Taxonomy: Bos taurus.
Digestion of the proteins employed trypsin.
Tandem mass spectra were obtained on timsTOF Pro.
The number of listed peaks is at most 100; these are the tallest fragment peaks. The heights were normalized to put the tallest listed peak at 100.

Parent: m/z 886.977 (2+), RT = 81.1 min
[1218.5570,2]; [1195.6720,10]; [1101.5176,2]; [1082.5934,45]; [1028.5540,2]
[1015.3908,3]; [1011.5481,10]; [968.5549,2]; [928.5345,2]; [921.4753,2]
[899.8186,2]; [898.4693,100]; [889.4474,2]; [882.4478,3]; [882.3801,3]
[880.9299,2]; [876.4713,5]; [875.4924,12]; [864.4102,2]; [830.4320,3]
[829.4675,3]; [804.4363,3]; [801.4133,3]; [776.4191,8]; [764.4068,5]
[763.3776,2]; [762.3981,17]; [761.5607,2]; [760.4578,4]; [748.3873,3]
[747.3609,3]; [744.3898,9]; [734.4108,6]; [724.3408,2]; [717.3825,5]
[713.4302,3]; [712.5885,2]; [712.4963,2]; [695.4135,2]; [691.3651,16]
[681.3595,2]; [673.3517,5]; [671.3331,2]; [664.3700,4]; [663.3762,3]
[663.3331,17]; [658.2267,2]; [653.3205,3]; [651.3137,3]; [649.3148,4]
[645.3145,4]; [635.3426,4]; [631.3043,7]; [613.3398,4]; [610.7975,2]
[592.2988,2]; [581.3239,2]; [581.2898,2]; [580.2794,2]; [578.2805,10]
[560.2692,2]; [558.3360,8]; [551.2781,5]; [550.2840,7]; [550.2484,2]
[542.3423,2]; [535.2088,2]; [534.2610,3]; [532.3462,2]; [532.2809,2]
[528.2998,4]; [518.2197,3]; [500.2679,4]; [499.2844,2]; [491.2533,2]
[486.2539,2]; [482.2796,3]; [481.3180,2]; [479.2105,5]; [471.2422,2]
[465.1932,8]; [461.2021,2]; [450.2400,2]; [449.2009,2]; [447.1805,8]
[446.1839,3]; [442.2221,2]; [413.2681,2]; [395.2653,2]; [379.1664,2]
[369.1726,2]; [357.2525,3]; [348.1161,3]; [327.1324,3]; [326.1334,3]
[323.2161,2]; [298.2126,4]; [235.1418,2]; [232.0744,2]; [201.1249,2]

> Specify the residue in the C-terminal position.
Arginine, symbol R.

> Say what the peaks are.
558.3360 = y_5 | 673.3517 = y_6 | 801.4133 = y_7 | 898.4693 = y_8 | 1011.5481 = y_9 | 1082.5934 = y_10 | 1195.6720 = y_11 | 465.1932 = b_4 | 578.2805 = b_5 | 691.3651 = b_6 | 762.3981 = b_7 | 875.4924 = b_8 | 447.1805 = b_4-18 | 560.2692 = b_5-18 | 744.3898 = b_7-18 | 235.1418 = a_2 | 550.2840 = a_5 | 298.2126 = internal-LLA | 395.2653 = internal-LALP | 479.2105 = internal-YDSL | 653.3205 = internal-PQDLQA

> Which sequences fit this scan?
VYDSLLALPQDLQAAR
Confidence: 0.99

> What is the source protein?
Claudin-3 (CLDN3, Q765N9), residues 65 to 80; the same sequence is also encoded elsewhere (other genes: 3).

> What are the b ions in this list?
b4, b5, b6, b7 and b8.